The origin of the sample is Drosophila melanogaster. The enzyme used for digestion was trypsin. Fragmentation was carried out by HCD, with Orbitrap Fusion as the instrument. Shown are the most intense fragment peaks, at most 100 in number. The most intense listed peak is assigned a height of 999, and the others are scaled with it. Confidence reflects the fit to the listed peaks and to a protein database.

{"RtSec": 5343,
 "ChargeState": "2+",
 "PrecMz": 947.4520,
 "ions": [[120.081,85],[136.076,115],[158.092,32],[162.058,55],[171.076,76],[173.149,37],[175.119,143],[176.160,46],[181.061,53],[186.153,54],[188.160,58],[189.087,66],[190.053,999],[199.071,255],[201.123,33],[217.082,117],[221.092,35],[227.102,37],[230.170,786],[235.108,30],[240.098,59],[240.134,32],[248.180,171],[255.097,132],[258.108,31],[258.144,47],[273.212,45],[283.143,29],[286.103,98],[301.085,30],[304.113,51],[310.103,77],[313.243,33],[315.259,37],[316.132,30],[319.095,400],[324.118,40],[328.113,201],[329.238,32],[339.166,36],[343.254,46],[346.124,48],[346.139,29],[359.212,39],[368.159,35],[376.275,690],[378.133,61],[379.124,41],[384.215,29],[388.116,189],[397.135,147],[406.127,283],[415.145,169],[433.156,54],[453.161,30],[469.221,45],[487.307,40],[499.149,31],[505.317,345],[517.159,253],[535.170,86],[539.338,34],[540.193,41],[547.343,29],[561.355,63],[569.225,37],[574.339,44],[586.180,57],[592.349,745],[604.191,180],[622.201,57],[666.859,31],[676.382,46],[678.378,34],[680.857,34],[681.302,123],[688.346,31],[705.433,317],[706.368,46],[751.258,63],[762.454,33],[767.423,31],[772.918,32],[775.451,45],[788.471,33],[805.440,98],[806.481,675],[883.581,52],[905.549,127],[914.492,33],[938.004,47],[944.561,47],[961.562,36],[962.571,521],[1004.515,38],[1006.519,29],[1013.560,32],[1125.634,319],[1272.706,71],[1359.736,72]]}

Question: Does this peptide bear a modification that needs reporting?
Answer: Yes, as follows: acetylation on the N-terminus, oxidation on M1 and a TMT 6/10/11-plex tag on K14.

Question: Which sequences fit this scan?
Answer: [Acetyl]-M[Oxidation]ESESFYGVTLSEK[TMT6plex] (high, 99%)

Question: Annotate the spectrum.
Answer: 190.053 = b1 | 230.170 = whole tag | 592.349 = y3 | 376.275 = y1 | 806.481 = y5 | 962.571 = y7 | 319.095 = b2 | 505.317 = y2 | 1125.634 = y8 | 705.433 = y4 | 406.127 = b3 | 199.071 = internal ES-H2O | 517.159 = b4-H2O | 328.113 = internal ESE-H2O | 388.116 = b3-H2O | 604.191 = b5-H2O | 255.097 = b2-CH4SO | 905.549 = y6 | 217.082 = internal ES | 136.076 = immonium Y | 286.103 = internal SES-H2O | 535.170 = b4 | 120.081 = immonium F | 1359.736 = y10 | 1272.706 = y9 | 189.087 = internal ES-CO | 751.258 = b6-H2O | 378.133 = a3 | 622.201 = b5 | 162.058 = a1 | 433.156 = internal ESES | 304.113 = internal SES | 346.124 = internal ESE | 258.144 = internal GVT | 944.561 = y7-H2O | 574.339 = y3-H2O | 487.307 = y2-H2O | 368.159 = internal FYG | 221.092 = internal YG | 201.123 = internal VT | 788.471 = y5-H2O | 240.134 = internal GVT-H2O | 235.108 = internal SF | 301.085 = b2-H2O